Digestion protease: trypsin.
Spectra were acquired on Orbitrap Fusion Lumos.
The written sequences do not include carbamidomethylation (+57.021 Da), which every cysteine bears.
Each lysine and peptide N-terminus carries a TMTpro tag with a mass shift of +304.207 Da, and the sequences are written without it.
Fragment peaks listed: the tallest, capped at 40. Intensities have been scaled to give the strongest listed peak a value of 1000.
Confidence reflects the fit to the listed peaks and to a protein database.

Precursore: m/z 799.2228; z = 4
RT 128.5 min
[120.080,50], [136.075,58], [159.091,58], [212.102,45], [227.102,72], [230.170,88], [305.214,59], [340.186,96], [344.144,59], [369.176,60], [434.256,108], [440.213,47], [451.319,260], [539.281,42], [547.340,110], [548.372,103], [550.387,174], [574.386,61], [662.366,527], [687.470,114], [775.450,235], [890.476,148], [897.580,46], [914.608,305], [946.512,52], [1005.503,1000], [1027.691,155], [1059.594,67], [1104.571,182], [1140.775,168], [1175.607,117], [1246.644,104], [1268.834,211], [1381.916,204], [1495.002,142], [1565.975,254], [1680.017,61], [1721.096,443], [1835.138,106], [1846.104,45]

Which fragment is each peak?
- y1, 451.319
- y2, 548.372
- y5, 914.608
- y6, 1027.691
- y7, 1140.775
- y8, 1268.834
- y9, 1381.916
- y10, 1495.002
- y12, 1721.096
- y13, 1835.138
- b1, 434.256
- b2, 547.340
- b3, 662.366
- b4, 775.450
- b5, 890.476
- b6, 1005.503
- b7, 1104.571
- b8, 1175.607
- b9, 1246.644
- y5-NH3, 897.580
- internal NP, 212.102
- internal PE, 227.102
- internal PEL, 340.186
- internal DID, 344.144
- cleaved tag, 305.214

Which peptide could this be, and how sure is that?
EIDIDDVAAINPELLQLLPLRPK (high, 99%)

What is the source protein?
Kinesin-like protein KIF2C (Kif2c, Q922S8), residues 52 to 74.

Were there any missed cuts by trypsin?
The peptide contains none.

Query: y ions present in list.
y1, y2, y5, y6, y7, y8, y9, y10, y12 and y13.